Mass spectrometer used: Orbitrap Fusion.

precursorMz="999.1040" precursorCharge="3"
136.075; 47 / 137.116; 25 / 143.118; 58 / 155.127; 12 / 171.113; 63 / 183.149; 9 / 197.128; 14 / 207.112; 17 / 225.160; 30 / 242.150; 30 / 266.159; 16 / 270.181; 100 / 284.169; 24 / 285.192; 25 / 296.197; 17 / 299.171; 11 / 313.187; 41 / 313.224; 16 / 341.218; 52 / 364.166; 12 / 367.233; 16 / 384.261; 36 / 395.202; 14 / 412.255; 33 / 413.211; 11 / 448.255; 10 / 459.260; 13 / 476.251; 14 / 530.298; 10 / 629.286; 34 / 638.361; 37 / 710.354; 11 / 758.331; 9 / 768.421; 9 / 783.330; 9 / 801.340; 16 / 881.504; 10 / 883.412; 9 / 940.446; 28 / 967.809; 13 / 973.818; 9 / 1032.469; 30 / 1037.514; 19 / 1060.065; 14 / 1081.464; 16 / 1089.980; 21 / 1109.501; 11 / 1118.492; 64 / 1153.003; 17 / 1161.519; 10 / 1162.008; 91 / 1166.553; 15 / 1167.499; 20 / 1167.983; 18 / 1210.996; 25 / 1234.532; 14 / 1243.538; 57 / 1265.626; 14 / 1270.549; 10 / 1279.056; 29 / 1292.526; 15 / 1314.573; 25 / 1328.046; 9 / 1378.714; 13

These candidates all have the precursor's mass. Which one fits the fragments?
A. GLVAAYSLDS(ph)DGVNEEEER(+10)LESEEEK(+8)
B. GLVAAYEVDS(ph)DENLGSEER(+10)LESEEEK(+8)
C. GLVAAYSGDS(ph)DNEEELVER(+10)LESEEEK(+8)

GLVAAYSGDS(ph)DNEEELVER(+10)LESEEEK(+8), choice C. Looking at matched b and y ions, we get 16 for A, 15 for B and 19 for C.

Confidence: almost certain
Identified fragments:
270.181 → b3
1162.008 → y20-H3PO4++
1118.492 → y19-H3PO4++
171.113 → b2
143.118 → a2
1243.538 → y21-H3PO4++
341.218 → b4
136.075 → Y immonium
384.261 → a5
629.286 → y5
412.255 → b5
1032.469 → y17-H3PO4++
242.150 → VAA internal
1279.056 → y22-H3PO4++
940.446 → y15++
1314.573 → y23-H3PO4++
137.116 → y1-H2O
1210.996 → y20++
284.169 → y2
1089.980 → y18-H3PO4++
1037.514 → y8
207.112 → y3++
313.224 → a4
266.159 → y2-H2O
1081.464 → y17++
1292.526 → y21++
1166.553 → y9
395.202 → y3-H2O
1265.626 → y10
1378.714 → y11
155.127 → y1
413.211 → y3
758.331 → y6
1328.046 → y22++